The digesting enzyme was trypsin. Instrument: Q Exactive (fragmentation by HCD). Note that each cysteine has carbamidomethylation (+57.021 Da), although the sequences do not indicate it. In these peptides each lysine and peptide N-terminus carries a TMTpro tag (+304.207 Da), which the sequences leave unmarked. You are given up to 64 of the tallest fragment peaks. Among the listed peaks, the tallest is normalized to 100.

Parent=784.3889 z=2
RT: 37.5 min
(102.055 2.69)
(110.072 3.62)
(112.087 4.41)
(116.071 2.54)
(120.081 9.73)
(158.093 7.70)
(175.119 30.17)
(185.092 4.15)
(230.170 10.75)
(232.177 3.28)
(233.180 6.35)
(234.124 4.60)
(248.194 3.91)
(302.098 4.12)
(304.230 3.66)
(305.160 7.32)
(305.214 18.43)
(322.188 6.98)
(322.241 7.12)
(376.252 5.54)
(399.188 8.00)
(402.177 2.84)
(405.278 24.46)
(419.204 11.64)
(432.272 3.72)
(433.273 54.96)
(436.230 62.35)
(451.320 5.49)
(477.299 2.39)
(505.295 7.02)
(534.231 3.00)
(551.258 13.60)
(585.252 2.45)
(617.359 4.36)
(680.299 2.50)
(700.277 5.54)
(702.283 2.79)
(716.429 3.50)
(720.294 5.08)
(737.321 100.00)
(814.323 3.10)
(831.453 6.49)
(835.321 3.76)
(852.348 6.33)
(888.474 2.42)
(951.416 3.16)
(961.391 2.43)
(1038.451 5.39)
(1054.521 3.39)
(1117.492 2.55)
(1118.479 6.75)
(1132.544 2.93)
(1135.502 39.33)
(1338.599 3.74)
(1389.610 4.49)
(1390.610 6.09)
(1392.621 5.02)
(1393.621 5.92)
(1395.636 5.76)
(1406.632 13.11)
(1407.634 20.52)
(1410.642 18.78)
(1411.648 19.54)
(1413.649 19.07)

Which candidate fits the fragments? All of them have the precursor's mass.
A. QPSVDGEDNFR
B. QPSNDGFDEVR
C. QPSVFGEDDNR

A; QPSVDGEDNFR. Compare the matched b and y ions: 16 for A, 6 for B and 8 for C.

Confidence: 0.99
Fragment annotation:
m/z 175.119: y1
m/z 322.188: y2
m/z 436.230: y3
m/z 551.258: y4
m/z 680.299: y5
m/z 737.321: y6
m/z 852.348: y7
m/z 951.416: y8
m/z 1038.451: y9
m/z 1135.502: y10
m/z 433.273: b1
m/z 617.359: b3
m/z 716.429: b4
m/z 831.453: b5
m/z 888.474: b6
m/z 1132.544: b8
m/z 158.093: y1-NH3
m/z 305.160: y2-NH3
m/z 419.204: y3-NH3
m/z 534.231: y4-NH3
m/z 720.294: y6-NH3
m/z 835.321: y7-NH3
m/z 1117.492: y10-H2O
m/z 1118.479: y10-NH3
m/z 405.278: a1
m/z 185.092: int(PS)
m/z 302.098: int(DGE)
m/z 399.188: int(PSVD)
m/z 585.252: int(PSVDGE)
m/z 102.055: immonium E
m/z 112.087: immonium R-NH3
m/z 120.081: immonium F
m/z 305.214: tag ion